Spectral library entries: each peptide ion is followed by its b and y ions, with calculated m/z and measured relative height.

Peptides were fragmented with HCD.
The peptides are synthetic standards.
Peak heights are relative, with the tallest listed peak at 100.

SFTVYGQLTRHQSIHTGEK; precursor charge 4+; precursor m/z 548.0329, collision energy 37
147.1128	82	y1
235.1077	49	b2
333.1768	33	y3
336.1554	13	b3
434.2245	60	y4
571.2834	41	y5
585.9691	17	b15³⁺
647.3365	35	y11²⁺
703.8786	20	y12²⁺
753.3784	11	b13²⁺
767.9079	26	y13²⁺
771.3995	26	y7
796.4186	100	y14²⁺
877.9503	89	y15²⁺
878.4499	54	b15²⁺
899.4581	12	y8
1036.5171	14	y9

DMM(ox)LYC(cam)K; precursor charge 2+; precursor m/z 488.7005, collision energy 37
147.1128	22	y1
247.0747	18	b2
307.1435	100	y2
365.6667	2	y5²⁺
394.1101	23	b3
470.2068	51	y3
583.2908	25	y4
730.3262	16	y5

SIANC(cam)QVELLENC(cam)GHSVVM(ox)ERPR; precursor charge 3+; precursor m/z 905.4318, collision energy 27
175.1190	3	y1
201.1234	52	b2
272.1605	17	b3
352.6790	4	y5²⁺
386.2034	14	b4
402.2133	5	y6²⁺
428.2728	4	y3
495.2635	6	y8²⁺
546.2341	11	b5
563.7929	2	y9²⁺
592.3036	3	y10²⁺
672.3190	7	y11²⁺
674.2927	2	b6
729.3405	14	y12²⁺
773.3610	4	b7
793.8618	28	y13²⁺
850.4038	41	y14²⁺
906.9458	38	y15²⁺
971.4671	100	y16²⁺
1021.0013	61	y17²⁺
1085.0306	50	y18²⁺
1165.0459	34	y19²⁺
1222.0618	30	b21²⁺
1222.0674	30	y20²⁺
1257.5859	59	y21²⁺

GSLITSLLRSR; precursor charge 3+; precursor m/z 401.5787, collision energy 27
145.0608	4	b2
175.1190	3	y1
258.1448	3	b3
262.1510	1	y2
266.1717	1	y4²⁺
322.7137	1	y5²⁺
366.2298	8	y6²⁺
371.2289	1	b4
416.7536	84	y7²⁺
471.2926	3	b9²⁺
473.2956	100	y8²⁺
529.8376	41	y9²⁺
731.4523	1	y6
832.4999	2	y7

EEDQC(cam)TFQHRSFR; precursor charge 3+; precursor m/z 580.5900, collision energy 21
259.0925	22	b2
351.6934	6	y5²⁺
415.7226	10	y6²⁺
489.2568	17	y7²⁺
539.7807	40	y8²⁺
619.7960	62	y9²⁺
683.8253	25	y10²⁺
741.3387	100	y11²⁺
805.8600	4	y12²⁺

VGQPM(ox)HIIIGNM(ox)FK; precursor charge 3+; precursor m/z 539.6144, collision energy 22
147.1128	1	y1
157.0972	7	b2
285.1557	20	b3
333.6550	1	b6²⁺
363.1862	3	y6²⁺
390.1971	7	b7²⁺
419.7282	1	y7²⁺
446.7391	11	b8²⁺
476.2702	1	y8²⁺
503.2811	4	b9²⁺
544.7997	3	y9²⁺
555.2595	1	y4
612.2810	13	y5
618.3174	2	y10²⁺
666.3028	2	b6
666.8438	100	y11²⁺
725.3651	20	y6
730.8730	5	y12²⁺
759.3838	43	y13²⁺
779.3868	3	b7
838.4492	10	y7
892.4709	3	b8
951.5332	1	y8
1088.5922	1	y9

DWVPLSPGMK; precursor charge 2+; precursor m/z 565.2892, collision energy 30
147.1128	6	y1
302.1135	79	b2
365.2018	15	y7²⁺
401.1819	5	b3
414.7360	2	y8²⁺
432.2275	23	y4
519.2595	11	y5
632.3436	3	y6
729.3964	100	y7
828.4648	14	y8

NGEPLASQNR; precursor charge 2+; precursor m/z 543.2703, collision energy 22
172.0717	21	b2
175.1190	1	y1
289.1619	1	y2
301.1143	54	b3
393.2169	44	y7²⁺
398.1670	1	b4
417.2205	1	y3
457.7382	2	y8²⁺
486.2489	1	y9²⁺
504.2525	9	y4
511.2511	2	b5
575.2896	7	y5
582.2882	3	b6
669.3203	1	b7
688.3737	3	y6
785.4265	100	y7
797.3788	1	b8
914.4690	1	y8

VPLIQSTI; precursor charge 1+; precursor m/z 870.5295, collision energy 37
132.1019	3	y1
197.1284	100	b2
233.1496	7	y2
310.2125	99	b3
320.1816	2	y3
423.2966	29	b4
448.2402	4	y4
551.3552	8	b5
561.3243	1	y5
771.4611	2	y7

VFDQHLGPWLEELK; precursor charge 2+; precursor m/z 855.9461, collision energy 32
147.1128	33	y1
247.1441	24	b2
260.1969	39	y2
362.1711	18	b3
389.2395	14	y3
447.7271	2	b8²⁺
490.2296	7	b4
518.2820	24	y4
540.7667	3	b9²⁺
597.3087	3	b10²⁺
611.3350	14	y10²⁺
627.2885	47	b5
631.3661	18	y5
661.8300	4	b11²⁺
675.3643	3	y11²⁺
726.3513	3	b12²⁺
732.8777	10	y12²⁺
740.3726	42	b6
797.3940	21	b7
806.4119	9	y13²⁺
817.4454	2	y6
894.4468	2	b8
914.4982	29	y7
971.5197	100	y8
1080.5261	14	b9
1084.6038	42	y9
1193.6102	8	b10
1221.6626	24	y10
1322.6528	8	b11
1349.7212	2	y11
1451.6954	16	b12
1464.7482	6	y12
1564.7794	4	b13

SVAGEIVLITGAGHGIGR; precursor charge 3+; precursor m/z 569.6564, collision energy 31
175.1190	6	y1
187.1077	73	b2
232.1404	8	y2
258.1448	10	b3
270.1561	2	y5²⁺
298.6668	2	y6²⁺
315.1663	4	b4
345.2245	2	y3
362.6961	6	y8²⁺
402.2459	12	y4
413.2199	24	y9²⁺
444.2089	4	b5
469.7620	18	y10²⁺
526.3040	24	y11²⁺
539.3049	10	y5
575.8382	24	y12²⁺
596.3263	21	y6
632.3802	9	y13²⁺
656.3614	1	b7
667.3634	12	y7
696.9016	3	y14²⁺
724.3849	55	y8
760.9308	22	y16²⁺
769.4454	1	b8
825.4326	100	y9
938.5167	58	y10
1051.6007	49	y11
1150.6691	20	y12
1263.7532	2	y13

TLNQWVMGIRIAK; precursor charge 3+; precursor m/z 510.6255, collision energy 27
147.1128	4	y1
215.1390	20	b2
329.1819	1	b3
329.2239	1	y6²⁺
394.7442	4	y7²⁺
444.2784	6	y8²⁺
457.2405	1	b4
487.3351	3	y4
537.3181	10	y9²⁺
601.3474	10	y10²⁺
643.3198	2	b5
657.4406	9	y6
658.3688	100	y11²⁺
714.9108	8	y12²⁺
788.4811	14	y7
887.5495	7	y8
1073.6288	7	y9

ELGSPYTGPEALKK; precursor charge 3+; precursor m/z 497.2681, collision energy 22
147.1128	1	y1
243.1339	2	b2
275.2078	1	y2
343.2158	1	y6²⁺
371.7265	3	y7²⁺
422.2504	2	y8²⁺
459.3289	1	y4
503.7820	3	y9²⁺
552.3084	100	y10²⁺
595.8244	6	y11²⁺
624.3351	46	y12²⁺
680.8772	1	y13²⁺
685.4243	1	y6
742.4457	3	y7
843.4935	4	y8
1006.5568	1	y9

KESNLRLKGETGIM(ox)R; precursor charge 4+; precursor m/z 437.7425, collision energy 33
173.0921	1	b3²⁺
175.1190	63	y1
218.1228	14	y3²⁺
246.6336	7	y4²⁺
297.1574	20	y5²⁺
322.1544	86	y2
345.1768	4	b3
364.7061	11	b6²⁺
385.8875	7	b10³⁺
392.8888	3	y10³⁺
419.5701	4	b11³⁺
421.2481	33	b7²⁺
435.2384	38	y3
438.5772	4	b12³⁺
454.2369	4	y8²⁺
459.2198	3	b4
476.2719	39	b13³⁺
485.2956	14	b8²⁺
492.2599	100	y4
497.6084	33	y13³⁺
510.7790	5	y9²⁺
513.8063	13	b9²⁺
525.2838	3	b14³⁺
540.6226	50	y14³⁺
572.3038	2	b5
578.3276	15	b10²⁺
588.8295	4	y10²⁺
593.3076	39	y5
628.8515	3	b11²⁺
645.3715	4	y11²⁺
657.3622	15	b12²⁺
702.3930	6	y12²⁺
713.9042	10	b13²⁺
722.3502	2	y6
728.4050	3	b6
745.9090	7	y13²⁺
779.3716	10	y7
841.4890	9	b7